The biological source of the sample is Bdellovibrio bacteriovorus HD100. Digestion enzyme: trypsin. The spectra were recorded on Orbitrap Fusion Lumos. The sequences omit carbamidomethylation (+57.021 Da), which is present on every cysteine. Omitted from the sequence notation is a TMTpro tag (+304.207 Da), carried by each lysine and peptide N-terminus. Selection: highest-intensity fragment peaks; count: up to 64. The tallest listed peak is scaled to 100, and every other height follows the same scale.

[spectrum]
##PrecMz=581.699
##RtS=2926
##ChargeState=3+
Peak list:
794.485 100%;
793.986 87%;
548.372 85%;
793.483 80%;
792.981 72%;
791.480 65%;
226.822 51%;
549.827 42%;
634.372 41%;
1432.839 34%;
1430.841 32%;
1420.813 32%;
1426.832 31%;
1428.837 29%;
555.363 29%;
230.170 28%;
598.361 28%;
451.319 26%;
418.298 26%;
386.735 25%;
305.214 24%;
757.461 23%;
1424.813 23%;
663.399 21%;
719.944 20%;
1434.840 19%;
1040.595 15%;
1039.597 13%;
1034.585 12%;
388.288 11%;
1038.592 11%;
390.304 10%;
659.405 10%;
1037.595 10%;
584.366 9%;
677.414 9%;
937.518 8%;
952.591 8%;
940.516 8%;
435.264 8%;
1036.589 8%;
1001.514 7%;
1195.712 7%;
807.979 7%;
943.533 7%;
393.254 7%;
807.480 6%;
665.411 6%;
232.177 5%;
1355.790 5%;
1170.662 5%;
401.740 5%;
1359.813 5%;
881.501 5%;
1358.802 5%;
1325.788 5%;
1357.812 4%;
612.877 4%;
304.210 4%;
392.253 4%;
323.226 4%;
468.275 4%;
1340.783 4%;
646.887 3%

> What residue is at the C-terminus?
K, that is, lysine.

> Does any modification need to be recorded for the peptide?
No reportable modification.

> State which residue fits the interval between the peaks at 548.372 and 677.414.
Here the gap is 129.042, a match for glutamate (E) with its residue mass of 129.043.

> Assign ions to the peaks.
305.214 → intact tag
390.304 → a1
418.298 → b1
451.319 → y1
548.372 → y2
555.363 → y4^2
598.361 → b5^2
612.877 → y5^2
634.372 → b3
646.887 → b6^2
659.405 → y3-H2O
663.399 → y6^2
677.414 → y3
1195.712 → b5
1325.788 → y6

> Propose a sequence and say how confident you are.
LTDKEPK
Probability: 0.99
Competing matches: none found